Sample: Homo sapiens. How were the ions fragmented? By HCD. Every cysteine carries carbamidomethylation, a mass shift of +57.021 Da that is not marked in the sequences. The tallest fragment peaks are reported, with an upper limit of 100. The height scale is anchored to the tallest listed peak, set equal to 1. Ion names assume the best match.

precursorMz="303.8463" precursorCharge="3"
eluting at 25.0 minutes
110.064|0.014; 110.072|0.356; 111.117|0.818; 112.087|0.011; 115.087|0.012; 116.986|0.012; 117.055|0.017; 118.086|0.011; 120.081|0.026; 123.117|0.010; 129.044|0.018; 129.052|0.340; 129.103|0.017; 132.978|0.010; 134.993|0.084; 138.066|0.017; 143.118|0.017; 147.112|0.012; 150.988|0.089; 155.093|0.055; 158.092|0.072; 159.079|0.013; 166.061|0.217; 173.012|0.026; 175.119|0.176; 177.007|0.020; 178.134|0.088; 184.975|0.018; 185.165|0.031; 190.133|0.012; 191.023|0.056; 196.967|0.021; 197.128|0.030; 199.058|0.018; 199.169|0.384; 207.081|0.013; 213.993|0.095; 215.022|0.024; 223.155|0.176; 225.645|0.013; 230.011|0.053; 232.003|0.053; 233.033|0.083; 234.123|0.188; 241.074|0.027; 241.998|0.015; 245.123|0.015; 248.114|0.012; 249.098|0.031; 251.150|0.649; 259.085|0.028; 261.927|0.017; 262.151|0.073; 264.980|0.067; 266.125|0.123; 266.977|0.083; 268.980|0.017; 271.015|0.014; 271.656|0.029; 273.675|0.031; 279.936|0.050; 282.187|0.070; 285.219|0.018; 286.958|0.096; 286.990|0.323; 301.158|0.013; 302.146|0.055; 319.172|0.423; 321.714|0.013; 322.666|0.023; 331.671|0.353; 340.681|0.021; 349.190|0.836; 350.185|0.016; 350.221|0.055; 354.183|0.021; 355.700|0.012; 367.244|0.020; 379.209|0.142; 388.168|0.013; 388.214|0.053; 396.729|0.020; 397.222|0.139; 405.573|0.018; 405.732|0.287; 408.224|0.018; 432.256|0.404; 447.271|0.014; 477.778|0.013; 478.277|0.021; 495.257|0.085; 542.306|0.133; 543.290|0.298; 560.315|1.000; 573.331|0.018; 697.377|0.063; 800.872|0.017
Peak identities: imm. H (110.072), imm. R-NH3 (112.087), y1-NH3 (158.092), y1 (175.119), a2 (185.165), int LH-CO (223.155), y2-NH3 (245.123), int LH (251.150), y2 (262.151), int HQ (266.125), y5-H2O^2 (271.656), y3-H2O (301.158), y3-NH3 (302.146), y3 (319.172), y6-NH3^2 (340.681), y6^2 (349.190), b3 (350.221), int LHQ (379.209), y7-H2O^2 (396.729), y7-NH3^2 (397.222), y7^2 (405.732), y4 (432.256), b4 (478.277), y5-H2O (542.306), y5-NH3 (543.290), y5 (560.315), y6 (697.377)
Peptide: VLHQLGSR (99%)
Mods: none | Calculated mass: 908.5192 Da | Mass error: -2.3 ppm | Matched intensity: 55% | Bond coverage: 7 of 7 | Protein match: Mitogen-activated protein kinase 15 (MAPK15, Q8TD08) | Protein's organism: Homo sapiens | Precursor neutral mass: 908.517 Da